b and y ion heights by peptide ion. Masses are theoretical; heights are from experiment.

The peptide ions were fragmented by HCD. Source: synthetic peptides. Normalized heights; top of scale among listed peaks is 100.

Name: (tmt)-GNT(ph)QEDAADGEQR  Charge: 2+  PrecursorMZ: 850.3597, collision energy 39
175.119/23.0 (y1)
287.192/11.0 (b1)
303.178/50.0 (y2)
401.235/21.0 (b2)
432.220/1.0 (y3)
489.242/100.0 (y4)
604.269/4.0 (y5)
675.306/4.0 (y6)
746.343/44.0 (y7)
839.350/4.0 (b5)
861.370/9.0 (y8)
954.377/5.0 (b6)
990.412/5.0 (y9)
1025.414/2.0 (b7)
1096.451/2.0 (b8)
1118.471/10.0 (y10)
1211.478/3.0 (b9)

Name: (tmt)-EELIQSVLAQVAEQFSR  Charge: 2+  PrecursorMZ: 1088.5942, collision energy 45
175.119/15.0 (y1)
262.151/6.0 (y2)
359.213/45.0 (b1)
409.219/5.0 (y3)
488.255/100.0 (b2)
537.278/12.0 (y4)
601.339/57.0 (b3)
666.321/3.0 (y5)
714.424/30.0 (b4)
737.358/5.0 (y6)
836.426/4.0 (y7)
842.482/19.0 (b5)
929.514/15.0 (b6)
964.485/3.0 (y8)
1028.583/6.0 (b7)
1035.522/5.0 (y9)
1141.667/5.0 (b8)
1148.606/6.0 (y10)
1212.704/2.0 (b9)
1247.674/3.0 (y11)
1334.706/6.0 (y12)
1462.765/5.0 (y13)
1575.849/2.0 (y14)
1688.933/1.0 (y15)
1817.976/1.0 (y16)

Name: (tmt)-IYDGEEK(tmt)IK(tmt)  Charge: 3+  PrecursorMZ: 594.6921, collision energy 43
343.254/79.0 (b1)
376.276/100.0 (y1)
423.812/22.0 (y3^2+)
488.334/18.0 (y4^2+)
489.360/43.0 (y2)
506.318/25.0 (b2)
581.366/97.0 (y6^2+)
621.345/87.0 (b3)
638.879/20.0 (y7^2+)
647.358/13.0 (b7^2+)
678.366/12.0 (b4)
703.900/6.0 (b8^2+)
720.411/43.0 (y8^2+)
807.409/23.0 (b5)
936.451/18.0 (b6)

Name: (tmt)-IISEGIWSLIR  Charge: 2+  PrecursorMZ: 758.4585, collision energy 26
175.119/61.0 (y1)
288.203/5.0 (y2)
343.254/100.0 (b1)
401.287/4.0 (y3)
456.338/50.0 (b2)
488.319/5.0 (y4)
543.370/12.0 (b3)
672.413/39.0 (b4)
674.398/10.0 (y5)
729.434/12.0 (b5)
787.482/2.0 (y6)
842.518/29.0 (b6)
844.504/40.0 (y7)
973.547/10.0 (y8)
1028.598/12.0 (b7)
1060.579/47.0 (y9)
1115.630/10.0 (b8)
1173.663/74.0 (y10)
1228.714/11.0 (b9)
1341.798/22.0 (b10)

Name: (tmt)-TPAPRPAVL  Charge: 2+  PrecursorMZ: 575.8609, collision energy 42
132.102/4.0 (y1)
231.170/15.0 (y2)
331.218/78.0 (b1)
376.734/32.0 (b5^2+)
399.260/26.0 (y4)
425.261/4.0 (b6^2+)
428.271/2.0 (b2)
460.779/11.0 (b7^2+)
499.308/80.0 (b3)
510.314/6.0 (b8^2+)
555.361/2.0 (y5)
652.414/18.0 (y6)
723.451/7.0 (y7)
752.462/2.0 (b5)
820.504/100.0 (y8)

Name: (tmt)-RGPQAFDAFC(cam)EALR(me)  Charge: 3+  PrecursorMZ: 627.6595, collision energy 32
189.135/28.0 (y1)
193.639/2.0 (b1^2+)
222.150/1.0 (b2^2+)
270.676/3.0 (b3^2+)
302.219/2.0 (y2)
331.668/5.0 (y5^2+)
334.706/9.0 (b4^2+)
370.224/8.0 (b5^2+)
373.256/16.0 (y3)
386.271/3.0 (b1)
405.202/4.0 (y6^2+)
443.293/2.0 (b2)
443.758/10.0 (b6^2+)
501.272/100.0 (b7^2+)
536.790/19.0 (b8^2+)
540.346/3.0 (b3)
610.325/15.0 (b9^2+)
662.329/27.0 (y5)
690.340/6.0 (b10^2+)
739.441/4.0 (b5)
754.861/19.0 (b11^2+)
790.380/15.0 (b12^2+)
809.397/14.0 (y6)
846.922/6.0 (b13^2+)
880.435/31.0 (y7)
995.461/11.0 (y8)
1001.537/5.0 (b7)
1072.574/3.0 (b8)
1142.530/4.0 (y9)
1213.567/3.0 (y10)

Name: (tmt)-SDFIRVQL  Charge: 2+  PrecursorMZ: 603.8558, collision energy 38
132.102/8.0 (y1)
260.160/12.0 (y2)
317.202/14.0 (b1)
424.745/72.0 (b5^2+)
432.229/94.0 (b2)
474.279/12.0 (b6^2+)
515.330/10.0 (y4)
538.309/31.0 (b7^2+)
579.298/100.0 (b3)
628.414/9.0 (y5)
692.382/37.0 (b4)
775.482/75.0 (y6)
890.509/19.0 (y7)

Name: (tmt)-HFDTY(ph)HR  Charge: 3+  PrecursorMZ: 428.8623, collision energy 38
156.593/12.0 (y2^2+)
175.119/71.0 (y1)
184.118/21.0 (b1^2+)
257.652/4.0 (b2^2+)
278.107/8.0 (y3^2+)
312.178/30.0 (y2)
315.166/32.0 (b3^2+)
328.631/11.0 (y4^2+)
367.229/100.0 (b1)
386.145/4.0 (y5^2+)
514.298/9.0 (b2)
555.208/23.0 (y3)
629.324/16.0 (b3)
656.255/30.0 (y4)
771.282/21.0 (y5)
918.351/7.0 (y6)

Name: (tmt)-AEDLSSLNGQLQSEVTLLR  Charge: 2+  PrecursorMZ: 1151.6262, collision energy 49
175.119/31.0 (y1)
288.203/5.0 (y2)
301.207/27.0 (b1)
401.287/3.0 (y3)
430.250/24.0 (b2)
502.335/3.0 (y4)
545.277/100.0 (b3)
601.403/5.0 (y5)
658.361/21.0 (b4)
730.446/2.0 (y6)
745.393/19.0 (b5)
817.478/2.0 (y7)
832.425/17.0 (b6)
945.509/5.0 (b7)
1059.552/4.0 (b8)
1116.573/3.0 (b9)
1243.700/1.0 (y11)
1244.632/2.0 (b10)